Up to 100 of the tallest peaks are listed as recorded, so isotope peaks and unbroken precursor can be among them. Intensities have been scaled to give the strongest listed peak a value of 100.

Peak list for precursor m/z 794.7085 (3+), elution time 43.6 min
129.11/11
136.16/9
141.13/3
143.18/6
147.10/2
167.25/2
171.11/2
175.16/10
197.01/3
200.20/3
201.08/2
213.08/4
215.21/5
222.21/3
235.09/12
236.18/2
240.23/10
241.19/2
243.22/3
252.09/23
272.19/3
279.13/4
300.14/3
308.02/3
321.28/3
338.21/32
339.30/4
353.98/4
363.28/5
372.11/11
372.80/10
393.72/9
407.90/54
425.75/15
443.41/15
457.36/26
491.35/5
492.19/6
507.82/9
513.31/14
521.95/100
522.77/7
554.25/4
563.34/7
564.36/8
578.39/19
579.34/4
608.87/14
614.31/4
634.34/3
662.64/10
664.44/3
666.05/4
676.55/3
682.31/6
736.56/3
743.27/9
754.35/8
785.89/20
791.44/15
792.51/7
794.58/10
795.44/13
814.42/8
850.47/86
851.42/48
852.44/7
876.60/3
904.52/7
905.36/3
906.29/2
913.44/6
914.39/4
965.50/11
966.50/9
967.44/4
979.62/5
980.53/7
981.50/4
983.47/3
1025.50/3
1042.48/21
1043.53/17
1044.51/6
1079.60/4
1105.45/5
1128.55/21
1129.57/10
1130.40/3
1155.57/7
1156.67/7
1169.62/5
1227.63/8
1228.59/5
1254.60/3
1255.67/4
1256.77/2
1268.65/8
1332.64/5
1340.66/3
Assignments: 175.16 is y1 +R; 338.21 is y2 +Y; 554.25 is y4 +TD; 682.31 is y5 +Q; 850.47 is y7 +PA; 425.75 is y7++; 965.50 is y8 +D; 1128.55 is y9 +Y; 1227.63 is y10 +V; 1340.66 is y11 +I; 252.09 is b2 +NH; 272.19 is b5++ +PGH; 743.27 is b7 +AE; 372.11 is b7++; 814.42 is b8 +A; 407.90 is b8++; 913.44 is b9 +V; 457.36 is b9++; 1042.48 is b10 +E; 521.95 is b10++; 1155.57 is b11 +I; 578.39 is b11++; 1254.60 is b12 +V; 664.44 is y5-H2O; 235.09 is b2-NH3; 1025.50 is b10-NH3; 136.16 is immonium Y; 851.42 is y7 iso1; 914.39 is b9 iso1; 1043.53 is b10 iso1; 1129.57 is y9 iso1; 1228.59 is y10 iso1
Sequences that fit:
#1 NHPGHAEAVEIVYDPAQTDYR - secure
Monoisotopic mass: 2381.1036 Da | Precursor mass error: +0.0 ppm | Explained intensity: 60% | Cleavages seen: 14 of 20 | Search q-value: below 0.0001 | Protein's organism: Mycolicibacterium smegmatis | Neutral mass: 2381.104 Da | Order not fixed by the main ion series: N1-H2, P3-H5, A6-E7, P15-A16, T18-D19

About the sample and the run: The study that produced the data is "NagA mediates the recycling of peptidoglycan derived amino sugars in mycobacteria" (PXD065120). The analysed material came from Mycolicibacterium smegmatis. The sample: material: whole cells; medium: Middlebrook 7H9; time: mid-exponential phase (OD600 0.8); genotype: wild type. The sample was digested using trypsin. Note that the instrument was Orbitrap Fusion. Fragments were measured at unit resolution, so match them within 0.5 m/z.